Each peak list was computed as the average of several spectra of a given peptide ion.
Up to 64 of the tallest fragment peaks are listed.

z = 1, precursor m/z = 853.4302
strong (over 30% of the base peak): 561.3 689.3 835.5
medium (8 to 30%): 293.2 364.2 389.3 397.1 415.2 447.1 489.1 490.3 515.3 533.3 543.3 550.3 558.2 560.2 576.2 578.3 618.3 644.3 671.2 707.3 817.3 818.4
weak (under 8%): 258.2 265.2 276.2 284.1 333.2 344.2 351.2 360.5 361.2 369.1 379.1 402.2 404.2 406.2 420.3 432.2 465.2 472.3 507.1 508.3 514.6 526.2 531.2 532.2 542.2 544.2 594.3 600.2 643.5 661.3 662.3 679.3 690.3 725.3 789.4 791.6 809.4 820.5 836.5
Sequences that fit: {"YEATLEK": "99%"}
PTMs: none | Calculated monoisotopic mass: 852.4229 Da | Bond coverage: 5 of 6 | From protein: Albumin (Alb, P02770) | Residues: 377-383 | Species: Rattus norvegicus | Order not fixed by the main ion series: Y1-E2
Matched peaks:
293.2: b(2)
364.2: b(3)
389.3: y(3)
490.3: y(4)
543.3: y(5)-H2O
544.2: y(5)-H2O isotope
550.3: a(5)
560.2: b(5)-H2O
561.3: y(5)
578.3: b(5)
689.3: b(6)-H2O
690.3: b(6)-H2O isotope
707.3: b(6)
835.5: p-H2O

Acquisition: The biological source of the sample is Rattus norvegicus. Fragmentation was done with CID. Fragments were measured at unit resolution, so match them within 0.5 m/z.